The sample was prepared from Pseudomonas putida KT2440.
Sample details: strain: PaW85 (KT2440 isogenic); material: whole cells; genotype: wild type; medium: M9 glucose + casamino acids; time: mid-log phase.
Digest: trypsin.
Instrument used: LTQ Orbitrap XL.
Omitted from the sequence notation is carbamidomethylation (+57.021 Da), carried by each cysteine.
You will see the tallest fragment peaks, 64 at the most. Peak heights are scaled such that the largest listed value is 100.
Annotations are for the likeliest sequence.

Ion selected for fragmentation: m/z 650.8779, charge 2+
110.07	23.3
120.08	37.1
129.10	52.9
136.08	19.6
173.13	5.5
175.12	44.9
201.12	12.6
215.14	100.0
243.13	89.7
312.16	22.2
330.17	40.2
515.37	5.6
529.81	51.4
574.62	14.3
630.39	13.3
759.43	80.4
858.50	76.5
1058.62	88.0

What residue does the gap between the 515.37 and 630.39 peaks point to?
A residue mass of 115.03, that of aspartate (D), matches the observed gap of 115.02.

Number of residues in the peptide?
It contains 11 residues.

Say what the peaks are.
y1 +R (175.12), y4 +LVK (515.37), y5 +D (630.39), y6 +E (759.43), y7 +V (858.50), y9 +SL (1058.62), y9 2+ (529.81), b2 +LE (243.13), b3 +S (330.17), b3-H2O (312.16), a2 (215.14), internal SL-CO (173.13), internal SL (201.12)

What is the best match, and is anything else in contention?
LESLVEDLVKR
Conf.: near certain, 99%

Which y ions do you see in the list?
y1, y4, y5, y6, y7 and y9.